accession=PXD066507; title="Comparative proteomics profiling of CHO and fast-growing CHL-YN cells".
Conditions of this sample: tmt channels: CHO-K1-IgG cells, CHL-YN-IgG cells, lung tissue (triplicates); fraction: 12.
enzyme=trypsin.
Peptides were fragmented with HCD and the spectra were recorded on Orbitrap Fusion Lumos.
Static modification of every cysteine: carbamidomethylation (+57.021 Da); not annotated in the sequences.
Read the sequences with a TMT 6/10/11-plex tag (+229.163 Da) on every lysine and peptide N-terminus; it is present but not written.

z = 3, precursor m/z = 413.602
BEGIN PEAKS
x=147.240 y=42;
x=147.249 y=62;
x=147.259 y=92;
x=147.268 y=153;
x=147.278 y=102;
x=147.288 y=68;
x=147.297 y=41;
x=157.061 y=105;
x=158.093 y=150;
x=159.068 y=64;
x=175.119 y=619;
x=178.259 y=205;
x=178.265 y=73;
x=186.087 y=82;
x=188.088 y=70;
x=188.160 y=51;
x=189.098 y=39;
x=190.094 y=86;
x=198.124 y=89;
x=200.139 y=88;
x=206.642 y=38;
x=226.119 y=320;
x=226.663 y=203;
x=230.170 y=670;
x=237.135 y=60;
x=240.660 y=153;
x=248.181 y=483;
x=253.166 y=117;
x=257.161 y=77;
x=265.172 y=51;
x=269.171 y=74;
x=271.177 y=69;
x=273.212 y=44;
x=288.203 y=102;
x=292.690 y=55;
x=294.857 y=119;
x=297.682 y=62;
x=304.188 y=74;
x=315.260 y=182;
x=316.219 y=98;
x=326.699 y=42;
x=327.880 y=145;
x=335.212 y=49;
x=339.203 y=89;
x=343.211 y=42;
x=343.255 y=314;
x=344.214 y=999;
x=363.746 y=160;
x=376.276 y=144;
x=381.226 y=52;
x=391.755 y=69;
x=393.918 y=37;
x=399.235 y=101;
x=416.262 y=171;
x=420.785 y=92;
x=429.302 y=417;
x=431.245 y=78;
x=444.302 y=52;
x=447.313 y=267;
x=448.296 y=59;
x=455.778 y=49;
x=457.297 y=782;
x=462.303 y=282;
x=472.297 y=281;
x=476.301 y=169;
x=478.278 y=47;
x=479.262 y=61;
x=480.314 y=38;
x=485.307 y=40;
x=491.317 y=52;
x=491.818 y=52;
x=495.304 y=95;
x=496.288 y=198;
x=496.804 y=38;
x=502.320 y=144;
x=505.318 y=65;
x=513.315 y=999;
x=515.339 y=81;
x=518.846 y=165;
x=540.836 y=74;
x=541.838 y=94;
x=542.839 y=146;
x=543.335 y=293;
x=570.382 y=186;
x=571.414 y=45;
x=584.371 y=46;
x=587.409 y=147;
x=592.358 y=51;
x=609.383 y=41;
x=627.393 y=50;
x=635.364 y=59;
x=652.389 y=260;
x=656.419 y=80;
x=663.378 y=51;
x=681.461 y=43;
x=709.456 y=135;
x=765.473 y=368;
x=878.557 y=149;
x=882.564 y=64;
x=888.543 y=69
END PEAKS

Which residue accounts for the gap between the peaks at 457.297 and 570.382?
Gap: 113.085 | Match: leucine or isoleucine (L/I) | Residue mass: 113.084

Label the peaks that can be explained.
344.214 = b1; 513.315 = y4; 457.297 = b2; 230.170 = cleaved tag; 175.119 = y1; 429.302 = a2; 765.473 = y6-NH3; 226.119 = int. PQ; 652.389 = y5-NH3; 496.288 = y4-NH3; 570.382 = b3; 416.262 = y3; 476.301 = b6++; 363.746 = b4++; 158.093 = y1-NH3; 878.557 = y7-NH3; 709.456 = b4-NH3; 288.203 = y2; 399.235 = y3-NH3; 316.219 = a1; 495.304 = y4-H2O; 198.124 = int. PQ-CO; 339.203 = int. PQL; 257.161 = y4++; 391.755 = y6++; 271.177 = y2-NH3; 448.296 = y7++; 335.212 = y5++; 326.699 = y5-NH3++

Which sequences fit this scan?
NILRPQLR
P(correct): 0.99

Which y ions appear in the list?
y1, y2, y3, y4, y5, y6 and y7.